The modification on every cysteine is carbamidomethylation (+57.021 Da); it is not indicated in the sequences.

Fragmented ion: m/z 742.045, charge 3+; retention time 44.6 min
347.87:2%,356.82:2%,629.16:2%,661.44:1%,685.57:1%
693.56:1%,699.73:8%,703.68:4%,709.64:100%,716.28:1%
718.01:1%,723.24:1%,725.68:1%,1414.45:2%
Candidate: VAAGHELQPLAIVDQRPSS[+79.9663]R (outside chance, 30%); alternatively VAAGHELQPLAIVDQRPS[+79.9663]SR (outside chance, 30%)
The site of the modification is ambiguous.
Neutral mass: 2223.113 Da
Identified fragments under the best match: p-H3PO4 3+ = 709.64; b14-NH3 2+ = 699.73; y19-NH3 3+ = 703.68; y6-H3PO4 2+ = 356.82

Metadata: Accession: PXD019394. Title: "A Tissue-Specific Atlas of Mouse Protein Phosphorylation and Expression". Organism: Mus musculus. Sample conditions: run type: fraction series; material: testis; extract: phosphopeptides, SCX-IMAC enrichment; fraction: 12. The protease here was trypsin. How were the spectra acquired? On LTQ Orbitrap, using CID. The fragment scans are low resolution (about ±0.5 m/z).